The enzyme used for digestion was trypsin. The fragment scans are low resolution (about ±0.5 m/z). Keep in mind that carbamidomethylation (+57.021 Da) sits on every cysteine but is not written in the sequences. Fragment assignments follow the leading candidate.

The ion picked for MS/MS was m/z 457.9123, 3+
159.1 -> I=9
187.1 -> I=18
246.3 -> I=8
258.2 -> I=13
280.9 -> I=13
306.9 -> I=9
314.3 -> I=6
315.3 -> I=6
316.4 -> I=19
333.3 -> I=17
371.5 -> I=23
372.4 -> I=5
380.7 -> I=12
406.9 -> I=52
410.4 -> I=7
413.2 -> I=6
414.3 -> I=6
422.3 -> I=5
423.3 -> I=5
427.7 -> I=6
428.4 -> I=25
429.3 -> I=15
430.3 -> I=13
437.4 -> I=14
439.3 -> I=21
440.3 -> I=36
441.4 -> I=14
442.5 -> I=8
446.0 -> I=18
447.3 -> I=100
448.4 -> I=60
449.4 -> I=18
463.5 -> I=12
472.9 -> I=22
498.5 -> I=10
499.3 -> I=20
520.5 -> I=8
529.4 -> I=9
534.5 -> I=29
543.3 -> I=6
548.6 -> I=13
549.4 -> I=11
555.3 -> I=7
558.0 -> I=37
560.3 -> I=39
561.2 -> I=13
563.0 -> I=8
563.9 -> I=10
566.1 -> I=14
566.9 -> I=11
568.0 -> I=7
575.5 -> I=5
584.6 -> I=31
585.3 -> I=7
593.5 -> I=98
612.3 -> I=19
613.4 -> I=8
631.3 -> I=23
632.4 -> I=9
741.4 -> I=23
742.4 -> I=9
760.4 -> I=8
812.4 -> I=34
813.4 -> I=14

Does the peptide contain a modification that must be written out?
No.

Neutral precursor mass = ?
1370.715 Da, i.e. (m/z − 1.00728) × 3.

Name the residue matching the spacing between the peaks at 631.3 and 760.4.
That is a gap of 129.1, so it matches glutamate (E) (residue mass 129.0).

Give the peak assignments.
[(246.3, "y2 +AR"), (333.3, "y3 +S"), (447.3, "y4 +N"), (560.3, "y5 +I"), (280.9, "y5++"), (631.3, "y6 +A"), (316.4, "y6++"), (760.4, "y7 +E"), (380.7, "y7++"), (437.4, "y8++ +L"), (472.9, "y9++ +A"), (529.4, "y10++ +I"), (558.0, "y11++ +G"), (593.5, "y12++ +A"), (187.1, "b2 +DA"), (258.2, "b3 +A"), (499.3, "b6 +GIA"), (612.3, "b7 +L"), (306.9, "b7++"), (741.4, "b8 +E"), (812.4, "b9 +A"), (406.9, "b9++"), (463.5, "b10++ +I"), (563.9, "b12++ +NS"), (543.3, "y5-NH3"), (159.1, "a2"), (561.2, "y5 isotope"), (632.4, "y6 isotope"), (742.4, "b8 isotope"), (813.4, "b9 isotope")]

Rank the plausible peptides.
DAAGIALEAINSAR (0.99)

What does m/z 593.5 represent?
m/z 593.5 is labelled y12++, which refers to the last 12 residues (AGIALEAINSAR), charge 2+.

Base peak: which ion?
Ion: y4. m/z: 447.3. Corresponds to the last 4 residues (NSAR), charge 1+.